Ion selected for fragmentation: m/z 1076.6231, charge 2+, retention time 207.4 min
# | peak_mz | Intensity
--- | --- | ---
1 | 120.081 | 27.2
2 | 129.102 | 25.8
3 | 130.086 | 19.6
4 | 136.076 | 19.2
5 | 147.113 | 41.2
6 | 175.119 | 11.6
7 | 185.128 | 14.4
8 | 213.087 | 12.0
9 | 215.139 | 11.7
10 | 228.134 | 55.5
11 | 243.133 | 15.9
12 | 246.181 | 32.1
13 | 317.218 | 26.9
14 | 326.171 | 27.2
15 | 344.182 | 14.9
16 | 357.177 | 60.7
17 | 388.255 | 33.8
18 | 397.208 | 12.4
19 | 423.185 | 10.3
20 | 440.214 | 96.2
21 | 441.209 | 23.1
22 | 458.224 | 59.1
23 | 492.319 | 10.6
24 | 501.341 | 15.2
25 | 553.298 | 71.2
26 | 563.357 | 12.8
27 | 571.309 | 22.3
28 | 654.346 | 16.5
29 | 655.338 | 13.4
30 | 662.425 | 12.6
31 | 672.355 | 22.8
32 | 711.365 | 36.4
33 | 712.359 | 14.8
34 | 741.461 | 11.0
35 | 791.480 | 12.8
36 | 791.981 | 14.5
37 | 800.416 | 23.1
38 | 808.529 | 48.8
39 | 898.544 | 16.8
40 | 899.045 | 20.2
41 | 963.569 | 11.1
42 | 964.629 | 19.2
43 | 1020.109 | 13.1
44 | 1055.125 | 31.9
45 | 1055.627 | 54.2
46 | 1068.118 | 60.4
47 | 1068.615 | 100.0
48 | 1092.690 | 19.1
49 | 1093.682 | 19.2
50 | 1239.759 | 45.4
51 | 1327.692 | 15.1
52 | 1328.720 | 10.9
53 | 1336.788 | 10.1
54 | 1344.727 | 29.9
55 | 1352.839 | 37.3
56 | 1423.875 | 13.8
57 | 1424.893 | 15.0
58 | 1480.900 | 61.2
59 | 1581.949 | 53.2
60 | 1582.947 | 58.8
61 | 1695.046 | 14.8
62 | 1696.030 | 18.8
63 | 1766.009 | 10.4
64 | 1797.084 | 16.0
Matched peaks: y1 +K = 147.113 | y2 +V = 246.181 | y3 +A = 317.218 | y4 +A = 388.255 | y5 +I = 501.341 | y8 +PPL = 808.529 | y9 +R = 964.629 | y10 +Q = 1092.690 | y11 +F = 1239.759 | y12 +L = 1352.839 | y13 +A = 1423.875 | y14 +G = 1480.900 | y15 +T = 1581.949 | y15^2 = 791.480 | y16 +L = 1695.046 | y17^2 +T = 898.544 | b2 +(carb)-AL = 228.134 | b3 +E = 357.177 | b4 +T = 458.224 | b5 +L = 571.309 | b6 +T = 672.355 | b8 +GA = 800.416 | b12 = 1344.727 | y1-H2O = 129.102 | y1-NH3 = 130.086 | b4-H2O = 440.214 | b5-H2O = 553.298 | b6-H2O = 654.346 | b7-H2O = 711.365 | b12-NH3 = 1327.692 | parent-NH3^2 = 1068.118 | AL internal = 185.128 | TL internal = 215.139 | LE internal = 243.133 | LET-H2O internal = 326.171 | LET internal = 344.182 | PPLIA internal = 492.319 | PPLIAA internal = 563.357 | imm(F) = 120.081 | y15^2 iso1 = 791.981 | y17^2 iso1 = 899.045 | parent-NH3^2 iso1 = 1068.615 | y15 iso1 = 1582.947
Putative peptide: (carb)-ALETLTGALFQRPPLIAAVK, high, 99%
Chemical formula: C99H166N26O27 | Calculated mass: 2151.2416 Da | Error: -4.6 ppm | Matched intensity: 80% | Backbone bonds with an ion: 16 of 19 | Source protein: H/ACA ribonucleoprotein complex subunit DKC1 (DKC1, O60832) | Measured neutral mass: 2151.232 Da

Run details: The biological source of the sample is Homo sapiens. The sample: run type: fraction series; strain: HEK293; material: cells; dose: 250 µg peptide; fraction: 05. Digestion protease: trypsin. Fragmentation | HCD.